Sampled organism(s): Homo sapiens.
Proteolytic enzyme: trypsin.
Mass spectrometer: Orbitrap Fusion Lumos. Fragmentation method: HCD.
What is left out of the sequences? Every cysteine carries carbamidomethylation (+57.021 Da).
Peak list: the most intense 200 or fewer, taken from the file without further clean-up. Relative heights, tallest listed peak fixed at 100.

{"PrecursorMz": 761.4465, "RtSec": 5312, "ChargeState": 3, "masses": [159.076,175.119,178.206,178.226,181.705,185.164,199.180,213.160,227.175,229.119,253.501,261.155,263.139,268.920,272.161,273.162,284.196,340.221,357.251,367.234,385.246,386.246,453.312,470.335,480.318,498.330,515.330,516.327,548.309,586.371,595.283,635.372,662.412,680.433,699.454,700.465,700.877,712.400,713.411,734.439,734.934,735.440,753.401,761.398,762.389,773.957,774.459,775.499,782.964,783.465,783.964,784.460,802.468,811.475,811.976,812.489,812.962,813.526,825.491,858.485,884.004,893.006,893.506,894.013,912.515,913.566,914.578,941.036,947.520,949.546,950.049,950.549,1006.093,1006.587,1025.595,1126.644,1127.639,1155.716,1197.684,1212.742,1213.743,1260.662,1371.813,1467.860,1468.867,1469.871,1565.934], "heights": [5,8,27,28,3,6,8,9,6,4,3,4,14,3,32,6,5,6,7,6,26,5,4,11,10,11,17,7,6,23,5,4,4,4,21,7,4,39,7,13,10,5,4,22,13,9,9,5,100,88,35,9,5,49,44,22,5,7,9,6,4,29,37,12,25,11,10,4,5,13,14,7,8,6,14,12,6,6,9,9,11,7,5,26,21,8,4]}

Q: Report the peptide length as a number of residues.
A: 22 residues.

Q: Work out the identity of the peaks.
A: 175.12 y1+ +R | 515.33 y5+ | 586.37 y6+ +A | 699.45 y7+ +L | 1155.72 y10+ +K(gg)TL | 1212.74 y11+ +G | 1467.86 y14+ +PGT | 734.44 y14++ | 782.96 y15++ +P | 811.48 y16++ +G | 893.01 y17++ +Y | 949.55 y18++ +L | 1006.09 y19++ +L | 159.08 b2+ +TG | 272.16 b3+ +I | 385.25 b4+ +L | 498.33 b5+ +L | 912.52 b9+ | 773.96 y15-H2O++ | 802.47 y16-H2O++ | 884.00 y17-H2O++ | 941.04 y18-NH3++ | 367.23 b4-H2O+ | 480.32 b5-H2O+ | 357.25 a4+ | 470.34 a5+ | 185.16 internal-VI-CO | 199.18 internal-IL-CO | 213.16 internal-VI | 227.18 internal-IL | 284.20 internal-GIL | 273.16 b3+ iso1 | 386.25 b4+ iso1 | 734.93 y14++ iso1 | 735.44 y14++ iso2 | 774.46 y15-H2O++ iso1 | 783.47 y15++ iso1 | 783.96 y15++ iso2 | 784.46 y15++ iso3 | 811.98 y16++ iso1 | 893.51 y17++ iso1 | 894.01 y17++ iso2 | 950.05 y18++ iso1 | 950.55 y18++ iso2 | 1006.59 y19++ iso1 | 1213.74 y11+ iso1 | 1468.87 y14+ iso1 | 1469.87 y14+ iso2

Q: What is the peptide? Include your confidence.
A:
  TGILLYGPPGTGK(gg)TLLAGVIAR [99%]

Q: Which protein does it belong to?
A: Peroxisomal ATPase PEX1 (PEX1, O43933), residues 875 to 896.

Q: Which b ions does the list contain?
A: b2, b3, b4, b5 and b9.

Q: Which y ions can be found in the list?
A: y1, y5, y6, y7, y10, y11, y14, y15, y16, y17, y18 and y19.

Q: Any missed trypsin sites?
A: No.